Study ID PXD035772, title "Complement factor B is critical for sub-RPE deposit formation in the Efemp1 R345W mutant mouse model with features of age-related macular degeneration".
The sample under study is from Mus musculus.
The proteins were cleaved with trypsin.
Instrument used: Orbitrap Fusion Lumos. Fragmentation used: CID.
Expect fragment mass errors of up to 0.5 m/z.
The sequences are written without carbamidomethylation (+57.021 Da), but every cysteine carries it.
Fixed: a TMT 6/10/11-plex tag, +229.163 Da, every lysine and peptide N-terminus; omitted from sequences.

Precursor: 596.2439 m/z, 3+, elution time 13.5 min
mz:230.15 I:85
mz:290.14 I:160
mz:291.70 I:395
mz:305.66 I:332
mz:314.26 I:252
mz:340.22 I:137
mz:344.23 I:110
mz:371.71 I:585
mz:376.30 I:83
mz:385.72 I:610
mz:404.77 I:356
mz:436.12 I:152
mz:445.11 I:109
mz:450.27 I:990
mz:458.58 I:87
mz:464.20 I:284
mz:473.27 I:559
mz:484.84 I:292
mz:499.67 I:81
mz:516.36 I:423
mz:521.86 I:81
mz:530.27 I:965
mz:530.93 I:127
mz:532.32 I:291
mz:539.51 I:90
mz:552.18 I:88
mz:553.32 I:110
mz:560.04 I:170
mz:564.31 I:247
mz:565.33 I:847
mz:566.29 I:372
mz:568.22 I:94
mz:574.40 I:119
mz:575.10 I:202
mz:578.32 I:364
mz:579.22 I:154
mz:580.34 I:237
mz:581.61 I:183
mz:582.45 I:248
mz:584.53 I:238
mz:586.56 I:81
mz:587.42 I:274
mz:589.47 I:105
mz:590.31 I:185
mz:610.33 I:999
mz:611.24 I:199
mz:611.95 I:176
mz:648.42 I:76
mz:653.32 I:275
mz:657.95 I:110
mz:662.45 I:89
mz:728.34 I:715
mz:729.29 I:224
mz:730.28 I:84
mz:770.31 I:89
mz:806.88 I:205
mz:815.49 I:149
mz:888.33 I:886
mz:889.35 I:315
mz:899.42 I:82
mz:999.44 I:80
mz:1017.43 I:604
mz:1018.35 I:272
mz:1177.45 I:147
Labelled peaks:
  464.20 y(3) +CER
  565.33 y(4) +T
  728.34 y(5) +Y
  888.33 y(6) +C
  1017.43 y(7) +E
  1177.45 y(8) +C
  589.47 y(8) 2+
  657.95 y(9) 2+ +H
  344.23 b(1) +N
  473.27 b(2) +E
  610.33 b(3) +H
  305.66 b(3) 2+
  770.31 b(4) +C
  385.72 b(4) 2+
  899.42 b(5) +E
  450.27 b(5) 2+
  530.27 b(6) 2+ +C
  611.95 b(7) 2+ +Y
  662.45 b(8) 2+ +T
  806.88 b(10) 2+ +CE
  580.34 y(8)-H2O 2+
  653.32 b(8)-H2O 2+
  590.31 precursor-H2O 3+
  566.29 y(4) iso1
  611.24 b(3) iso1
  729.29 y(5) iso1
  889.35 y(6) iso1
  1018.35 y(7) iso1
Peptide call: NEHCECYTCER
P(correct): 99%
Modifications: only the fixed ones; Formula: C67[13C]4H108N21[15N]O26S3; Monoisotopic mass: 1785.7072 Da; Precursor mass error: +1.5 ppm; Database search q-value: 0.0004; Source protein: Histone-lysine N-methyltransferase KMT5C (Kmt5c, Q6Q783); Protein's organism: Mus musculus; Order not fixed by the main ion series: C9-E10